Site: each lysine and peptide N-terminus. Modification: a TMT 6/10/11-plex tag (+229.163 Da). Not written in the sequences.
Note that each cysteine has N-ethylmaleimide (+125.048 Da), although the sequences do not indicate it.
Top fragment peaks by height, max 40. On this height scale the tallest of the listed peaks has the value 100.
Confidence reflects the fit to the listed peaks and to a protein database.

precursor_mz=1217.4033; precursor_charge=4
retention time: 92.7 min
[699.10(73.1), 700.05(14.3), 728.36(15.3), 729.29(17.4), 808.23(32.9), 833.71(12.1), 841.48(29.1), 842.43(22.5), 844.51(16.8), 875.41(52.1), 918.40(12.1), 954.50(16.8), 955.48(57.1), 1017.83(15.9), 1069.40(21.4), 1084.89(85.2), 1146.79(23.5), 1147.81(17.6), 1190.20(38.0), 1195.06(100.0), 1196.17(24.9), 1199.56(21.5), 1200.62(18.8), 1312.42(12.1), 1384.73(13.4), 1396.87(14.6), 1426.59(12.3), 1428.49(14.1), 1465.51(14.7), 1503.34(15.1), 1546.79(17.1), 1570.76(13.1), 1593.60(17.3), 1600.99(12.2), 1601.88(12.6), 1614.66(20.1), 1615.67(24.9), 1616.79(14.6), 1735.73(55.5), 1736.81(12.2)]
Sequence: IALALNKVDGPDVALKDSDQVAQSDGEESPAAEEQLLGER via the M+1 peak (confidence 0.60); or something unlisted (confidence 0.40)
Precursor neutral mass: 4865.584 Da (M+1 peak)
Ion assignments: 844.51 [y7]; 1428.49 [y13]; 1614.66 [y15]; 1600.99 [y28 2+]; 1735.73 [y31 2+]; 1396.87 [b9]; 699.10 [b9 2+]; 833.71 [b12 2+]; 1312.42 [b19 2+]; 1084.89 [b25 3+]; 1146.79 [b27 3+]; 1384.73 [b34 3+]; 955.48 [y8-H2O]; 1615.67 [y15 isotope]

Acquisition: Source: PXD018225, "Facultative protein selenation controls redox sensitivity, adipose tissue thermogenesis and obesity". The biological source of the sample is Mus musculus. The proteins were cleaved with trypsin. Instrument: LTQ Orbitrap Velos, CID. MS2 resolution: low (0.5 m/z tolerance).